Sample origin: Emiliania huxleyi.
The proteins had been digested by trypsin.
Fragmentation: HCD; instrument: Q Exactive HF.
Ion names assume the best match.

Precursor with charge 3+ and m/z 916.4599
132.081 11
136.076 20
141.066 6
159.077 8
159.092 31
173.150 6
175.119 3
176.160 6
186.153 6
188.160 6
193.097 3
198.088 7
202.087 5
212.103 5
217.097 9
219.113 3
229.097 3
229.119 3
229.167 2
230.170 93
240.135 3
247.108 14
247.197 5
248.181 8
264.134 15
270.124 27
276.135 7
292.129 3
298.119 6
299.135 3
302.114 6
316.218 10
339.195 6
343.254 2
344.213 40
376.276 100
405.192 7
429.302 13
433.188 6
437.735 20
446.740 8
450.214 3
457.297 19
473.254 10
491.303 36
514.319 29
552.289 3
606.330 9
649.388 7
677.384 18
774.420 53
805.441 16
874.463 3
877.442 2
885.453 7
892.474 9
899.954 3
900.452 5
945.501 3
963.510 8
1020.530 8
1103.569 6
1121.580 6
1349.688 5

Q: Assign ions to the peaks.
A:
m/z 376.276: y1
m/z 491.303: y2
m/z 606.330: y3
m/z 774.420: y5
m/z 344.213: b1
m/z 457.297: b2
m/z 514.319: b3
m/z 677.384: b4
m/z 805.441: b5
m/z 892.474: b6
m/z 963.510: b7
m/z 1020.530: b8
m/z 1121.580: b9
m/z 1349.688: b11
m/z 885.453: y6-NH3
m/z 874.463: b6-H2O
m/z 945.501: b7-H2O
m/z 1103.569: b9-H2O
m/z 316.218: a1
m/z 429.302: a2
m/z 649.388: a4
m/z 141.066: int. SA-H2O
m/z 159.077: int. SA
m/z 229.119: int. VE
m/z 264.134: int. YQ-CO
m/z 292.129: int. YQ
m/z 136.076: Y immonium
m/z 159.092: W immonium
m/z 230.170: intact tag

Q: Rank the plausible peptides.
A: (tmt)-NIGYQSAGTVEWM(ox)YQPADDK(tmt) (prob. 0.85)